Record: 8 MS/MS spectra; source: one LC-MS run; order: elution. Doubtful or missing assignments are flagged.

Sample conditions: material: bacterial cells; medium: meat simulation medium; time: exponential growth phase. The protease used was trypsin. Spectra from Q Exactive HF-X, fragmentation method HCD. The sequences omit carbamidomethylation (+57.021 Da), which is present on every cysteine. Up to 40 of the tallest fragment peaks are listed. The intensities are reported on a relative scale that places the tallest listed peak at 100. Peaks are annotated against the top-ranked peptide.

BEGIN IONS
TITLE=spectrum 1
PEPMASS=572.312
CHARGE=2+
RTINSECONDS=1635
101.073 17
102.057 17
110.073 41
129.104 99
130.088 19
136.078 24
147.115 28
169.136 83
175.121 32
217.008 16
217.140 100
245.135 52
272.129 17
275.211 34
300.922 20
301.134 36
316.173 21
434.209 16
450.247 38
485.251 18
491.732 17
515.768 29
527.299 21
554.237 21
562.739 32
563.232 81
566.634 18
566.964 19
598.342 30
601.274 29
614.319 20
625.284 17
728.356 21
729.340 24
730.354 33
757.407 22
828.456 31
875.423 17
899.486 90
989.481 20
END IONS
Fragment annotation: y1 147.115, y2 275.211, y4 527.299, y6 757.407, y7 828.456, y8 899.486, y8^2 450.247, y9^2 515.768, b2 245.135, b3 316.173, y1-18 129.104, y1-17 130.088, a2 217.140, imm(H) 110.073
Best hit: LMAAMVHDKK (very high, 99%)
Molecular formula: C49H86N14O13S2; Bonds covered: 7 of 9; Species: Carnobacterium maltaromaticum; Neutral mass: 1142.609 Da

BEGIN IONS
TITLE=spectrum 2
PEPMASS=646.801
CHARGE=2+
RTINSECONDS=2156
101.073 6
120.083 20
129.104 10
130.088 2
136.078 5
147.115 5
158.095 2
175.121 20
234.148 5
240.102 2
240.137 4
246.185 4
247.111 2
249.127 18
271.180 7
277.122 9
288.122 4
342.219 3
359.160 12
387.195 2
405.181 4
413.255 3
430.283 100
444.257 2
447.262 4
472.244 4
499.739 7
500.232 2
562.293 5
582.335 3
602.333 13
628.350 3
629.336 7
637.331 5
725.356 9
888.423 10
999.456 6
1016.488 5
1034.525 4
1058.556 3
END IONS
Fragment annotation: y1 147.115, y2 234.148, y4 447.262, y5 562.293, y6 725.356, y7 888.423, y8 1016.488, b2 277.122, b3 405.181, y1-18 129.104, y1-17 130.088, y8-17 999.456, y8-18^2 499.739, y8-17^2 500.232, a2 249.127, imm(Q) 101.073, imm(F) 120.083, imm(Y) 136.078
Best hit: FEQYYDNVSK (very high, 99%)
Molecular formula: C59H81N13O20; Bonds covered: 7 of 9; Species: Carnobacterium maltaromaticum; Neutral mass: 1291.587 Da

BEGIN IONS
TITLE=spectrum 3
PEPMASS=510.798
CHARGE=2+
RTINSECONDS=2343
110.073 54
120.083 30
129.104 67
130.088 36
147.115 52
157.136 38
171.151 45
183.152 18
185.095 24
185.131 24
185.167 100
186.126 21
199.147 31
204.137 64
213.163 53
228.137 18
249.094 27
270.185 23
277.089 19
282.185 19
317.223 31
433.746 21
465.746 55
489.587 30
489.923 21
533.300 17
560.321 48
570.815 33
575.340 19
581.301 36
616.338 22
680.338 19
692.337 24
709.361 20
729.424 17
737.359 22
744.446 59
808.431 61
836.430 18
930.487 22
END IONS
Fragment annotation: y1 147.115, y5 581.301, y6 709.361, y7 808.431, b2 213.163, y1-18 129.104, y1-17 130.088, y6-17 692.337, a2 185.167, imm(F) 120.083
Best hit: LVVQGTFEK (very high, 99%)
Molecular formula: C47H77N11O14; Bonds covered: 4 of 8; Species: Carnobacterium maltaromaticum; Neutral mass: 1019.581 Da

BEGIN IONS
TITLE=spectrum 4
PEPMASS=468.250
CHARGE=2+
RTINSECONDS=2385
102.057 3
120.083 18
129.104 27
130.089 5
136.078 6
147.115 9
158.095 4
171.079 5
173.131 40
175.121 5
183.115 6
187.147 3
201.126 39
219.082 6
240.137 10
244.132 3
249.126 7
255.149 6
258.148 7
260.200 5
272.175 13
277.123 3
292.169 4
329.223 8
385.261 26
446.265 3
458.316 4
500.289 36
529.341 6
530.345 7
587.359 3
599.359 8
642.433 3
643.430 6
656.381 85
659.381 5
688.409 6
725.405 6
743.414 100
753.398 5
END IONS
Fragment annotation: y1 147.115, y2 260.200, y4 446.265, y6 659.381, b2 277.123, y1-18 129.104, y1-17 130.089, a2 249.126, imm(E) 102.057, imm(F) 120.083
Best hit: FENVADLK (high, 90%)
Molecular formula: C42H66N10O14; Bonds covered: 4 of 7; Species: Carnobacterium maltaromaticum; Neutral mass: 934.485 Da

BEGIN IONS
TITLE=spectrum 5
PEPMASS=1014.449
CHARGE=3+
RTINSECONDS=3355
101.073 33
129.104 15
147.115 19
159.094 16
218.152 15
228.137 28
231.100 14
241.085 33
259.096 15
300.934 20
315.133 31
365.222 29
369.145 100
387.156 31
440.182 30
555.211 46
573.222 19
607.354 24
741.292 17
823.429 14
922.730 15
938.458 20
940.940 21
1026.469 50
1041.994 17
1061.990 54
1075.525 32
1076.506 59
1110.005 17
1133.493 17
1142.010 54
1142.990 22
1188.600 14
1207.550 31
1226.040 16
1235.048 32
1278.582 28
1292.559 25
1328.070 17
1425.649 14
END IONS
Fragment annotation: y1 147.115, y2 218.152, y3 365.222, y5 607.354, y7 823.429, y8 938.458, y9 1075.525, y10 1188.600, y16^2 940.940, y18^2 1026.469, y19^2 1061.990, y20^2 1142.010, y21^2 1235.048, y22^2 1292.559, y23^2 1328.070, b2 259.096, b3 387.156, b5 573.222, y1-18 129.104, y20-64^2 1110.005, y20-17^2 1133.493, y21-18^2 1226.040, b2-18 241.085, b3-18 369.145, b4-18 440.182, b5-18 555.211, b6-18 741.292, a2 231.100, internal QAD 315.133, imm(Q) 101.073, imm(W) 159.094
Best hit: EEQADWCAGNGVEM(ox)EMLHDTDLEFAK (low, 55%); or EEQADWCAGNGVEMEM(ox)LHDTDLEFAK (very low, 35%)
The fragments leave the site open.
Species: Carnobacterium maltaromaticum; Neutral mass: 3040.325 Da
Probable second peptide in the scan: LNMDEFAMGGSTETSYFK, charge 2, m/z 1014.46; its peaks: b2 228.137, y10 1076.506, y11 1207.550, y12 1278.582, y13 1425.649

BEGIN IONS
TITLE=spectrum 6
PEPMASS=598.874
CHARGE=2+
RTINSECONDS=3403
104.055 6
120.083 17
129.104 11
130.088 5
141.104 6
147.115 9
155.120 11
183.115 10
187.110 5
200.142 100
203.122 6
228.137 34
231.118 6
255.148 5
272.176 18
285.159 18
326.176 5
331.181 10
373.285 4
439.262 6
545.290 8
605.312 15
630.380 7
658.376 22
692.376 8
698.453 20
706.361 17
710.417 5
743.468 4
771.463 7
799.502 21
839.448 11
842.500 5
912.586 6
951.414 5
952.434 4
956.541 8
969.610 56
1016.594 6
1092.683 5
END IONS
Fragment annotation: y1 147.115, y3 373.285, y6 698.453, y7 799.502, y8 912.586, y9 969.610, b2 228.137, b3 285.159, y1-18 129.104, y1-17 130.088, a2 200.142, internal PVE 326.176, internal PVEL 439.262
Best hit: NIGITPVELLK (very high, 99%)
Molecular formula: C55H97N13O16; Bonds covered: 6 of 10; Species: Carnobacterium maltaromaticum; Neutral mass: 1195.733 Da
Probable second peptide in the scan: RFPGSIIANMTGFEPR, charge 3, m/z 598.32; its peaks: y2 272.176, b5 545.290, y5 605.312, b6 658.376, y6 706.361, b7 771.463, b8 842.500, b9 956.541

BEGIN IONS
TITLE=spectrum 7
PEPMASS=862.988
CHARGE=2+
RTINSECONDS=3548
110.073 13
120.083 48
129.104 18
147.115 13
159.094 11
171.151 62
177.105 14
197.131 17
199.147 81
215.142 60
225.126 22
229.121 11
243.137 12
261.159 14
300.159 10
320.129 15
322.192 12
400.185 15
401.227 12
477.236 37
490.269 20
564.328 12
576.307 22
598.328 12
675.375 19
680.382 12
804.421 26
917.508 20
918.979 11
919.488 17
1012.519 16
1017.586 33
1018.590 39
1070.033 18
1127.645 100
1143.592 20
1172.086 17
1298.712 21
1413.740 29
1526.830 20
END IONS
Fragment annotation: y1 147.115, y4 477.236, y5 576.307, y6 675.375, y7 804.421, y8 917.508, y10 1127.645, y10^2 564.328, y12 1298.712, y13 1413.740, y14 1526.830, b2 199.147, b6 598.328, y1-18 129.104, a2 171.151, internal LE-28 215.142, internal LE-18 225.126, internal ID 229.121, internal LE 243.137, internal IDGN 400.185
Best hit: VVIDGNPLLEVVSQDK (very high, 99%)
Molecular formula: C76H129N19O26; Bonds covered: 10 of 15; Species: Carnobacterium maltaromaticum; Neutral mass: 1723.961 Da

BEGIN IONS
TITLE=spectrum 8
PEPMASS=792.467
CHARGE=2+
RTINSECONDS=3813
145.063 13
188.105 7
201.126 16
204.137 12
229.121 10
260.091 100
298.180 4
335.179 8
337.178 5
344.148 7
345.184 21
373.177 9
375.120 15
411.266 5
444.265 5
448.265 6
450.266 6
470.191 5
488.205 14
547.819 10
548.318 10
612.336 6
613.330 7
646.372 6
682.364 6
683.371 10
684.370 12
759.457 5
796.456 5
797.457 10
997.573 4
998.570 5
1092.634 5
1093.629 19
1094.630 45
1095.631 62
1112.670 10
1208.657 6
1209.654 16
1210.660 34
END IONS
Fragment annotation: y10 1112.670, y8-17^2 450.266, y9-17 998.570, y10-18 1094.630, y10-17 1095.631, y10-18^2 547.819, y10-17^2 548.318
Best hit: APVGFPVLVVEDTLK (low, 60%); or something unlisted (low, 40%)
Neutral mass: 1582.919 Da